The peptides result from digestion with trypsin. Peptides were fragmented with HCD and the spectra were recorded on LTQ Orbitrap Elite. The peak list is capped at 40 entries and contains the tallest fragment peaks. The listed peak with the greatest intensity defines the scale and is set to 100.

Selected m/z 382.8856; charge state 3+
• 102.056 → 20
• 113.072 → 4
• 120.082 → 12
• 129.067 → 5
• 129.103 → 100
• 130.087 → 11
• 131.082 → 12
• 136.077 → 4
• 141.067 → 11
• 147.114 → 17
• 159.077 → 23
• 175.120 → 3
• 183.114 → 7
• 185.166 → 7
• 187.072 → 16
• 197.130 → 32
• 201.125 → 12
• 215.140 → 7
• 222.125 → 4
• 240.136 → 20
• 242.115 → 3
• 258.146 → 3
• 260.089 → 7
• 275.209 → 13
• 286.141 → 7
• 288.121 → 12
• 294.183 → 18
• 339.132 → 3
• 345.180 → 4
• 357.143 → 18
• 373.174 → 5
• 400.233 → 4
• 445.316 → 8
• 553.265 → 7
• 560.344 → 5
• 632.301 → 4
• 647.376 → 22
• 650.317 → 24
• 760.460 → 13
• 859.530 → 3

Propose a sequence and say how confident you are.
{"TGEVLSDGIKK": "99%"}

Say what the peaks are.
imm. E = 102.056, y1-H2O+ = 129.103, y1-NH3+ = 130.087, a2+ = 131.082, b2-H2O+ = 141.067, y1+ = 147.114, b2+ = 159.077, internal SDG = 260.089, y2+ = 275.209, internal GEV = 286.141, b3+ = 288.121, internal LSDG = 373.174, y4+ = 445.316, y5+ = 560.344, y6+ = 647.376, y7+ = 760.460, y8+ = 859.530

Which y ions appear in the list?
y1, y2, y4, y5, y6, y7 and y8.